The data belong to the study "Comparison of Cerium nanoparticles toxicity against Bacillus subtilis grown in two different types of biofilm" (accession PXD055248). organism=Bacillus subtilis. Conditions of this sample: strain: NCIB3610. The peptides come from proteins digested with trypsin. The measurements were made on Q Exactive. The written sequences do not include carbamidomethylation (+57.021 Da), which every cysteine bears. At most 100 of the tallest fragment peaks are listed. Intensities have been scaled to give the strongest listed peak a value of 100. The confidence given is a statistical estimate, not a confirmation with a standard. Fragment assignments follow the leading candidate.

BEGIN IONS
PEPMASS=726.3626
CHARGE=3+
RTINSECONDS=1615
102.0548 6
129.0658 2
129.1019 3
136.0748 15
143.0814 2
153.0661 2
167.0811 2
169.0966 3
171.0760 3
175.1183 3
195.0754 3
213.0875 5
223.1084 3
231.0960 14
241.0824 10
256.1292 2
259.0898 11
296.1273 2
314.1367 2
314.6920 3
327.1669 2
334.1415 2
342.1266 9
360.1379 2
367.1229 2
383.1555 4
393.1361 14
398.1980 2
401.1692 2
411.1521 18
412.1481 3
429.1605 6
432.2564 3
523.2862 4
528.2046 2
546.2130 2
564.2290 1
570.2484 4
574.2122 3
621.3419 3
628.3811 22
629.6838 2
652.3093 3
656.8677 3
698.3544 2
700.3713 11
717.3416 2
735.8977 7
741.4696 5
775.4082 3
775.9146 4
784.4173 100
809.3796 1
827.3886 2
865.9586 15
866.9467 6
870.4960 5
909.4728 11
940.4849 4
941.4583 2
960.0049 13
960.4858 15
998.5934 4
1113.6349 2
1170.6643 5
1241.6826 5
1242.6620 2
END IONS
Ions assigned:
102.05	a1
129.07	AG internal
136.07	imm. Y
143.08	AA internal
169.10	PA internal
175.12	y1
231.10	a2
241.08	b2-18
256.13	PAS internal
259.09	b2
314.69	y6^2+
327.17	PASA internal
342.13	b3-18
360.14	b3
429.16	b4-18
432.26	y4
621.34	y12^2+
628.38	y6
656.87	y13^2+
700.37	y14^2+
735.90	y15^2+
741.47	y7
775.41	y16-18^2+
775.91	y16-17^2+
784.42	y16^2+
865.96	y17^2+
870.50	y8
909.47	y18^2+
960.00	y19^2+
998.59	y9
1113.63	y10
1170.66	y11
1241.68	y12
Proposed peptide: EETSYPASAAGDKEIPVTGVR, confident
Modified residues: none
Calculated mass: 2176.0648 Da
Share of listed intensity explained: 71%
Backbone bonds with an ion: 16 of 20
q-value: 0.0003
Organism: Bacillus subtilis
Measured neutral mass: 2176.066 Da